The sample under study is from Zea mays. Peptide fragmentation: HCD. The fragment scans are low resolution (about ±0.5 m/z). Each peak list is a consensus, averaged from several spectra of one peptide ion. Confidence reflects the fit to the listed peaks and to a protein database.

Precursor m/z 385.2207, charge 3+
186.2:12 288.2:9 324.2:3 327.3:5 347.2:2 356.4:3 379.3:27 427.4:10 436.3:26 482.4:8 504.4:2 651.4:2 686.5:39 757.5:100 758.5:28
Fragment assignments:
y5: 686.5
y6: 757.5
y8³⁺: 324.2
y9³⁺: 356.4
y6 13C: 758.5
Call: SPVIANHLFR
Confidence in the match: 0.60